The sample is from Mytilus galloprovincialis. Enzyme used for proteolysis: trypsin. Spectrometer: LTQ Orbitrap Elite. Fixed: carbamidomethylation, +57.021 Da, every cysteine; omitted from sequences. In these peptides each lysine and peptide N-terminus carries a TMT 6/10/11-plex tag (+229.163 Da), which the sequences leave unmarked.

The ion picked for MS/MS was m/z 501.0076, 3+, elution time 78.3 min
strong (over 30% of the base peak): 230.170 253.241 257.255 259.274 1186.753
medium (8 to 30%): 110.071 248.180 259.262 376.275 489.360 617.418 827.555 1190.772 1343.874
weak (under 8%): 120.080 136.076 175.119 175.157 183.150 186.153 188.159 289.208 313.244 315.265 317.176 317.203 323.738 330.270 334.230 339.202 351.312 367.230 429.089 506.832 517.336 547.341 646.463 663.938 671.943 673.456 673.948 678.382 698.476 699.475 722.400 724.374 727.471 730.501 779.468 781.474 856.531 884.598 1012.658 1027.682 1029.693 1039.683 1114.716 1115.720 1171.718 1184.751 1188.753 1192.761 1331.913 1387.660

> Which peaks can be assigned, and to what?
tag ion at 230.170 | a1 at 289.208 | b1 at 317.203 | y1 at 376.275 | y2 at 489.360 | b5 2+ at 506.832 | y3 at 617.418 | a2 at 646.463 | y4 at 730.501 | y5 at 827.555 | b4 at 884.598 | b5 at 1012.658

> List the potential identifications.
SKPIQIK
Certainty: almost certain, 99%

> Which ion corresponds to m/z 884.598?
That peak, m/z 884.598, is b4: the first 4 residues (SKPI), charge 1+.

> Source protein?
Uracil-DNA glycosylase (MGAL_10B085143, A0A8B6EV41), residues 65 to 71.